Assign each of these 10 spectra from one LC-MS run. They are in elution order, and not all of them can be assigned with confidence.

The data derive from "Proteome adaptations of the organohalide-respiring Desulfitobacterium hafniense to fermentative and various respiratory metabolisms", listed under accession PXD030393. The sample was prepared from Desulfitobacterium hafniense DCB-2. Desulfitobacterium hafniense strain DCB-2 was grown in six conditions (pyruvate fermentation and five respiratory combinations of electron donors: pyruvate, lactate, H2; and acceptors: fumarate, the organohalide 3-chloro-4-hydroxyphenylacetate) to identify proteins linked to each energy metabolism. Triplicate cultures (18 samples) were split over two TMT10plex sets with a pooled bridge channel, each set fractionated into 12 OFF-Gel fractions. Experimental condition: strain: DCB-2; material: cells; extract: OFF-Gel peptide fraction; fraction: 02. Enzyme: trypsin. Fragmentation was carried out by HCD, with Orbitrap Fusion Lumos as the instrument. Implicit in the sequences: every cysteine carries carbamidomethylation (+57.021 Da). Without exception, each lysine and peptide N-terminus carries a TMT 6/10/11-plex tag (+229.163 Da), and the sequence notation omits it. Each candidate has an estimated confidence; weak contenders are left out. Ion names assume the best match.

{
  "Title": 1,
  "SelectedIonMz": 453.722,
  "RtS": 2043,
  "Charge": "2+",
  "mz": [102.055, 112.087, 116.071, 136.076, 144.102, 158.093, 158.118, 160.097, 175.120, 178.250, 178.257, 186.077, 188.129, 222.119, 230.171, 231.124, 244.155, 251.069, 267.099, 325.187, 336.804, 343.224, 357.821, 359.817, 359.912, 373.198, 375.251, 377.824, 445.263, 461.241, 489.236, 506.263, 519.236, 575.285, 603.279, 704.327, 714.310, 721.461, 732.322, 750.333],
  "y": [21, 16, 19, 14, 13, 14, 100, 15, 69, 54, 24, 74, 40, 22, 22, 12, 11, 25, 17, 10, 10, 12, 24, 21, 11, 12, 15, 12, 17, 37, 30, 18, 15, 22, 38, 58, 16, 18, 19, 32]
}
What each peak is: none
Proposed peptide: unassigned

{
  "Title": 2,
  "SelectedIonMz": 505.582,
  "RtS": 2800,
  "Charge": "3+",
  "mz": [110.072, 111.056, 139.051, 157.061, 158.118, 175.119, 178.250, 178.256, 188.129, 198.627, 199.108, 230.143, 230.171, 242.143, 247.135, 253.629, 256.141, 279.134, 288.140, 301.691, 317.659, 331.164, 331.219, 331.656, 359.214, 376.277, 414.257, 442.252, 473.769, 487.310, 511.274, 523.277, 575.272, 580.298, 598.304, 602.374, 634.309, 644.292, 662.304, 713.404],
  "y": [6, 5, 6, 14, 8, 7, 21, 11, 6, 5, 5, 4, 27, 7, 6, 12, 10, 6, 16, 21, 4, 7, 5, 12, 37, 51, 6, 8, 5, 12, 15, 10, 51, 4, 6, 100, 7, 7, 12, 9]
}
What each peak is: none
Proposed peptide: no reliable match

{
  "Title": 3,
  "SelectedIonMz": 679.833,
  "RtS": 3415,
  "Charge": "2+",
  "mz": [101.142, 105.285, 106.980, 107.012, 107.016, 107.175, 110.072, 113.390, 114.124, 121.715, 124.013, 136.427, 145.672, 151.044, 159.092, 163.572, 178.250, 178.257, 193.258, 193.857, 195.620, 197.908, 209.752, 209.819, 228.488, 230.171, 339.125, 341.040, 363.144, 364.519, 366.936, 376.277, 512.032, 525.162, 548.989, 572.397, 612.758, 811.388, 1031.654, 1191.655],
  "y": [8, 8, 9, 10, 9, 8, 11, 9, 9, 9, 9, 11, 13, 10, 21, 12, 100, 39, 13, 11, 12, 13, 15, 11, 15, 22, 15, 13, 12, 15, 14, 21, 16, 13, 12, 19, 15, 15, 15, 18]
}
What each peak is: none
Proposed peptide: no reliable match

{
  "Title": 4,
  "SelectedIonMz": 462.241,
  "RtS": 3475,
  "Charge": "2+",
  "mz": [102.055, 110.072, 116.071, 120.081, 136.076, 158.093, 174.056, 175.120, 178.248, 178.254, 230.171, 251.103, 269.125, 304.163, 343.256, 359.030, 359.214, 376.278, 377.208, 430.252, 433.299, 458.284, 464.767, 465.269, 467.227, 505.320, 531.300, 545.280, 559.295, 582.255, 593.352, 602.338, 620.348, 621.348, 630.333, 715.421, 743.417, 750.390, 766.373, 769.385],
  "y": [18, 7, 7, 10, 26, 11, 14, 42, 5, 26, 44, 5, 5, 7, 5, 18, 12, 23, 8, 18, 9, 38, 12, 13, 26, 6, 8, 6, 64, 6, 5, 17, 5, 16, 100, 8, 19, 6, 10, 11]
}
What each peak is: none
Proposed peptide: no reliable match

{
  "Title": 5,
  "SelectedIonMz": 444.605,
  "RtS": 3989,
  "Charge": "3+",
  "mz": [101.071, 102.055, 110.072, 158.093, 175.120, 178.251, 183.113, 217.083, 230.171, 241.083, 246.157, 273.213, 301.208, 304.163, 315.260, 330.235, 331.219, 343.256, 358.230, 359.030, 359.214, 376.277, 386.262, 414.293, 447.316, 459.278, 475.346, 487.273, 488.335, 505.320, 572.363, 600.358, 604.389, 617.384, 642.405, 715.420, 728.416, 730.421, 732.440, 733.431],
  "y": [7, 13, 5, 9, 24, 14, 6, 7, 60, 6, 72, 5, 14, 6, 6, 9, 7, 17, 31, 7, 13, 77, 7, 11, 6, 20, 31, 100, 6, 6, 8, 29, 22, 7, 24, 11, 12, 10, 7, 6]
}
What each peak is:
y(1) +K	376.277
y(2) +V	475.346
y(3) +E	604.389
b(1) +Q	358.230
b(2) +E	487.273
b(3) +L	600.358
b(4) +Q	728.416
y(4)-NH3	715.420
a(1)	330.235
a(2)	459.278
a(3)	572.363
imm Q	101.071
imm E	102.055
tag ion	230.171
Proposed peptide: QELQEVK
Confidence: 0.90

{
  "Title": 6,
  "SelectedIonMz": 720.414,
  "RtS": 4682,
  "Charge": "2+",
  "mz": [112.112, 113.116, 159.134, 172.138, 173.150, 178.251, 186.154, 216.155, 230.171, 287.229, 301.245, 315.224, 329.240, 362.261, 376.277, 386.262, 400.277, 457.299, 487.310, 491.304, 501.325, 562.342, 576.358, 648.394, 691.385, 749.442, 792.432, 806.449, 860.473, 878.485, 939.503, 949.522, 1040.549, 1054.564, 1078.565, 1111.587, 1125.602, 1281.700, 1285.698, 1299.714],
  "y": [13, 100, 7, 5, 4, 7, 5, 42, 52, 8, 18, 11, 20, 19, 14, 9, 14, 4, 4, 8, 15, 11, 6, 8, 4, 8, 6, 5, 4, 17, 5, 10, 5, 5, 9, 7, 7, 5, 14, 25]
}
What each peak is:
y(1) +K	376.277
y(7)	1111.587
b(1) +V	329.240
b(2) +Q	457.299
y(2)-H2O	487.310
a(1)	301.245
tag ion	230.171
Proposed peptide: VQEYSVEK
Confidence: 0.40

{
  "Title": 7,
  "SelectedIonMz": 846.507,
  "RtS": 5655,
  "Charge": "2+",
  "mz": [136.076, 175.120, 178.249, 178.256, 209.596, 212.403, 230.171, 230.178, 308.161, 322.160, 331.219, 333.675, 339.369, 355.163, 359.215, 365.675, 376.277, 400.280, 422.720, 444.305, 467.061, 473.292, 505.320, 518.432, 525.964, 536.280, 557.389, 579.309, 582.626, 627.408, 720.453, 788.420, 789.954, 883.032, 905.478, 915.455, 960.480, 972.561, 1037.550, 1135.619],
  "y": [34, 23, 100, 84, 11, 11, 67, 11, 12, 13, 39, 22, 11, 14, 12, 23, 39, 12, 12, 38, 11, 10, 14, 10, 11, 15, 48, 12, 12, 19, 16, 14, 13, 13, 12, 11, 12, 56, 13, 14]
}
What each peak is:
y(1) +K	376.277
y(2) +E	505.320
y(6)	972.561
y(7) +Y	1135.619
b(1) +T	331.219
b(2) +L	444.305
b(3) +L	557.389
b(4) +Y	720.453
int PEQ	355.163
imm Y	136.076
tag ion	230.171
Proposed peptide: TLLYPEQLEK
Confidence: 0.85

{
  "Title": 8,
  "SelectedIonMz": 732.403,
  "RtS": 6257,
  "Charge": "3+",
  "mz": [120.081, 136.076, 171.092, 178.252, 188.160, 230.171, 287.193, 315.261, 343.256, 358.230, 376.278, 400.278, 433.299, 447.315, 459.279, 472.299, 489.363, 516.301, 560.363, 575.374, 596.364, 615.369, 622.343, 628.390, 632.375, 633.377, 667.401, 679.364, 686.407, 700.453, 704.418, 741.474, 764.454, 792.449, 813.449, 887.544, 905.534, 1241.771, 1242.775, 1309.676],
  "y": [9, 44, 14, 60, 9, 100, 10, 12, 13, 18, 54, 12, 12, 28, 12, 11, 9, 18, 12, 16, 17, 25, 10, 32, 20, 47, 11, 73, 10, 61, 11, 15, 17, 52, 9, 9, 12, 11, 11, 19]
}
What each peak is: none
Proposed peptide: unidentified

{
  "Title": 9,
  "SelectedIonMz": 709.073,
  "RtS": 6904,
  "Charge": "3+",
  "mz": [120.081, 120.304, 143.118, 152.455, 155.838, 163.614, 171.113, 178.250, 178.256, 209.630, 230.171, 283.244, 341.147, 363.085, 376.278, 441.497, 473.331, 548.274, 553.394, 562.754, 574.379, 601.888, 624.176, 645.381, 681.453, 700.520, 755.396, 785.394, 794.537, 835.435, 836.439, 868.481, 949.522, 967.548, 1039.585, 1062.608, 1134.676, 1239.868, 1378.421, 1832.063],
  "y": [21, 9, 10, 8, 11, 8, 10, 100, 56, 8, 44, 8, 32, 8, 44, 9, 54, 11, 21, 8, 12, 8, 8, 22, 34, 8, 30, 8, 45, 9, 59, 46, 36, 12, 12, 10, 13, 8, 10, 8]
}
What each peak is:
y(1) +K	376.278
y(2) +P	473.331
y(3) +T	574.379
b(4)	755.396
b(5) +I	868.481
b(6) +V	967.548
imm F	120.081
tag ion	230.171
Proposed peptide: YQFSIVAAVDEVTPK
Confidence: 0.85

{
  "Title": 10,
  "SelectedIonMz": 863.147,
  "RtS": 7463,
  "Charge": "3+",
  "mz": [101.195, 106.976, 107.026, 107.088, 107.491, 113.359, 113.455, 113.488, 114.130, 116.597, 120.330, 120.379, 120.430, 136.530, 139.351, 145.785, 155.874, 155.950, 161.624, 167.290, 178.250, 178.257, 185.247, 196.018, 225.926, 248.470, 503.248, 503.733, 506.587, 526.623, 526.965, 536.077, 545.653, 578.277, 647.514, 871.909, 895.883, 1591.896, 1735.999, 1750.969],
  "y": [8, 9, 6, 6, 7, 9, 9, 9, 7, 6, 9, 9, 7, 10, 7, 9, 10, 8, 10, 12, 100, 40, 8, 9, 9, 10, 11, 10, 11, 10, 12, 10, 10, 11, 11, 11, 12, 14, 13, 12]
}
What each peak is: none
Proposed peptide: not identified